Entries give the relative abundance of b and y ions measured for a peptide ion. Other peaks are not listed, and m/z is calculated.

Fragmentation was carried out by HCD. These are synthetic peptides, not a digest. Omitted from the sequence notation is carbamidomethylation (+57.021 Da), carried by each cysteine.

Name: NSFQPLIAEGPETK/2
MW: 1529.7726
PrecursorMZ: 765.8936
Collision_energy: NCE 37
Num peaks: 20
147.1128 59 y(1)
202.0822 562 b(2)
248.1605 354 y(2)
349.1506 752 b(3)
366.1821 109 y(7)++
377.2031 26 y(3)
474.2558 435 y(4)
477.2092 41 b(4)
527.7926 32 y(10)++
531.2773 999 y(5)
574.2620 6 b(5)
660.3199 343 y(6)
687.3461 9 b(6)
731.3570 607 y(7)
800.4301 5 b(7)
844.4411 247 y(8)
957.5251 90 y(9)
1054.5779 746 y(10)
1182.6365 18 y(11)
1329.7048 9 y(12)

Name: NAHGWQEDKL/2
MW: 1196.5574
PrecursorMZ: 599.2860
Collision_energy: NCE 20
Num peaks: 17
132.1019 36 y(1)
186.0873 50 b(2)
260.1969 117 y(2)
323.1462 147 b(3)
375.2238 119 y(3)
380.1677 64 b(4)
504.2664 40 y(4)
506.7460 999 y(8)++
533.7387 279 b(9)++
542.2645 72 y(9)++
566.2470 61 b(5)
694.3056 49 b(6)
818.4043 29 y(6)
823.3482 139 b(7)
875.4258 211 y(7)
938.3751 204 b(8)
1012.4847 81 y(8)

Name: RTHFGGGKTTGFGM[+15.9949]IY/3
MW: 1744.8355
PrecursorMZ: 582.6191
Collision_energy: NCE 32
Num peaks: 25
182.0812 999 y(1)
198.1111 48 b(3)++
258.1561 113 b(2)
271.6453 100 b(4)++
295.1652 453 y(2)
300.1561 121 b(5)++
328.6668 42 b(6)++
357.1775 32 b(7)++
395.2150 644 b(3)
421.2250 147 b(8)++
442.2006 14 y(3)
471.7488 68 b(9)++
522.2727 49 b(10)++
542.2834 294 b(4)
550.7834 83 b(11)++
574.2762 45 y(11)++
599.3049 115 b(5)
624.3176 134 b(12)++
652.8284 756 b(13)++
656.3263 88 b(6)
713.3478 136 b(7)
726.3461 829 b(14)++
782.8881 104 b(15)++
841.4427 68 b(8)
942.4904 14 b(9)

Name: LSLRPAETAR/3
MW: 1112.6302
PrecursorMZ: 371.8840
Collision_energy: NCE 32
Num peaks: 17
175.1190 119 y(1)
201.1234 53 b(2)
235.6579 1 b(4)++
246.1561 16 y(2)
322.6718 42 y(6)++
347.2037 65 y(3)
384.2242 1 b(7)++
400.7223 41 y(7)++
457.2643 224 y(8)++
470.3085 4 b(4)
476.2463 22 y(4)
500.7803 999 y(9)++
547.2834 26 y(5)
638.3984 2 b(6)
644.3362 280 y(6)
767.4410 2 b(7)
800.4373 2 y(7)

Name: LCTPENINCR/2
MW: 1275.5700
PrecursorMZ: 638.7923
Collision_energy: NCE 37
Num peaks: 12
175.1190 94 y(1)
274.1220 246 b(2)
335.1496 50 y(2)
375.1697 27 b(3)
449.1925 152 y(3)
451.7111 180 y(7)++
562.2766 84 y(4)
676.3195 374 y(5)
805.3621 221 y(6)
902.4149 999 y(7)
1003.4626 368 y(8)
1163.4932 46 y(9)

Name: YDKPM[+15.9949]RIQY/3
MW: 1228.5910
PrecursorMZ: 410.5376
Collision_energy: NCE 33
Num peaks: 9
104.0514 43 M immonium
182.0812 999 y(1)
279.0975 106 b(2)
404.1945 75 b(6)++
412.2102 262 y(6)++
476.2577 171 y(7)++
533.7711 129 y(8)++
579.3250 132 y(4)
823.4131 493 y(6)

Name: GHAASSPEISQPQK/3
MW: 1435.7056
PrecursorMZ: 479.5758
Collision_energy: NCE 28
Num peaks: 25
147.1128 96 y(1)
195.0876 84 b(2)
266.1248 119 b(3)
275.1714 20 y(2)
294.1610 20 y(5)++
304.6430 193 b(7)++
337.1619 124 b(4)
350.7030 131 y(6)++
369.1643 110 b(8)++
372.2242 779 y(3)
424.1939 92 b(5)
425.7063 71 b(9)++
463.7507 466 y(8)++
469.2223 28 b(10)++
500.2827 79 y(4)
511.2259 759 b(6)
586.3013 29 y(11)++
587.3148 999 y(5)
608.2787 22 b(7)
700.3988 654 y(6)
737.3213 841 b(8)
829.4414 171 y(7)
850.4053 50 b(9)
926.4942 39 y(8)
1065.4960 22 b(11)

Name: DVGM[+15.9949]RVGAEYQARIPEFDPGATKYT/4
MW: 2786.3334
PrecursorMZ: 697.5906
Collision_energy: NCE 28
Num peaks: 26
120.0655 175 y(1)
215.1026 145 b(2)
272.1241 18 b(3)
283.1288 28 y(2)
369.1951 999 y(7)++
411.2238 64 y(3)
426.7085 57 y(8)++
466.2187 31 b(9)++
512.2715 41 y(4)
583.3086 59 y(5)
640.3301 184 y(6)
725.3488 95 b(13)++
737.3828 527 y(7)
781.8908 120 b(14)++
783.4016 50 y(14)++
790.4010 29 y(21)+++
802.3876 38 b(8)
830.4172 52 b(15)++
839.4128 38 y(22)+++
847.4308 51 y(15)++
852.4098 85 y(8)
858.4199 245 y(23)+++
894.9385 295 b(16)++
931.4302 96 b(9)
968.4727 127 b(17)++
1025.9862 539 b(18)++

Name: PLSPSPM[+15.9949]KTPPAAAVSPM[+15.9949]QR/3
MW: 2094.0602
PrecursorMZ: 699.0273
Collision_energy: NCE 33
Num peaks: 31
175.1190 64 y(1)
211.1441 603 b(2)
274.1365 150 y(4)++
298.1761 615 b(3)
317.6525 36 y(5)++
438.2238 50 y(8)++
478.2495 45 b(9)++
482.2609 103 b(5)
522.2687 84 y(10)++
547.2657 289 y(4)
570.7952 999 y(11)++
621.3190 44 y(12)++
634.2977 581 y(5)
646.3394 94 b(13)++
681.8579 104 b(14)++
685.3665 56 y(13)++
726.3491 48 b(7)
733.3661 270 y(6)
804.4033 250 y(7)
807.4105 186 y(15)++
850.9266 40 y(16)++
854.4440 75 b(8)
875.4404 206 y(8)
899.4529 201 y(17)++
942.9689 213 y(18)++
946.4775 161 y(9)
955.4918 129 b(9)
999.5110 66 y(19)++
1043.5303 281 y(10)
1140.5830 517 y(11)
1241.6307 114 y(12)

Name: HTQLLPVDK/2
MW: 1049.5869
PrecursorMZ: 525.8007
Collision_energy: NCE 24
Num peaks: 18
147.1128 372 y(1)
239.1139 928 b(2)
262.1397 544 y(2)
297.1739 17 b(5)++
345.7003 71 b(6)++
361.2082 47 y(3)
367.1725 93 b(3)
457.2713 141 y(8)++
458.2609 999 y(4)
480.2565 251 b(4)
571.3450 200 y(5)
593.3406 896 b(5)
684.4291 229 y(6)
690.3933 22 b(6)
789.4617 276 b(7)
812.4876 723 y(7)
904.4887 341 b(8)
913.5353 793 y(8)

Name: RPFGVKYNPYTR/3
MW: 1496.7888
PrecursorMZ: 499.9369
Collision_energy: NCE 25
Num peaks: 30
175.1190 32 y(1)
254.1611 21 b(2)
268.6450 211 y(4)++
276.1666 24 y(2)
279.1634 2 b(5)++
325.6665 40 y(5)++
343.2108 22 b(6)++
401.2296 11 b(3)
407.1981 57 y(6)++
424.7425 248 b(7)++
439.2299 57 y(3)
458.2510 55 b(4)
471.2456 79 y(7)++
481.7640 238 b(8)++
520.7798 6 y(8)++
530.2903 25 b(9)++
536.2827 999 y(4)
549.2905 4 y(9)++
557.3195 372 b(5)
611.8220 15 b(10)++
622.8248 11 y(10)++
650.3256 269 y(5)
662.3458 19 b(11)++
671.3511 130 y(11)++
685.4144 208 b(6)
813.3890 161 y(6)
848.4777 46 b(7)
941.4839 16 y(7)
962.5207 23 b(8)
1244.6422 3 y(10)

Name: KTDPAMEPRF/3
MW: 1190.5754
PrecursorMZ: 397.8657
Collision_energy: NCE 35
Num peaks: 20
166.0863 130 y(1)
173.0921 7 b(3)++
210.1237 67 y(3)++
221.6185 7 b(4)++
230.1499 31 b(2)
257.1370 6 b(5)++
274.6450 42 y(4)++
322.1874 67 y(2)
322.6573 2 b(6)++
340.1653 4 y(5)++
345.1768 337 b(3)
387.1786 3 b(7)++
419.2401 999 y(3)
442.2296 192 b(4)
513.2667 266 b(5)
532.2475 58 y(9)++
548.2827 182 y(4)
644.3073 63 b(6)
679.3232 202 y(5)
750.3604 11 y(6)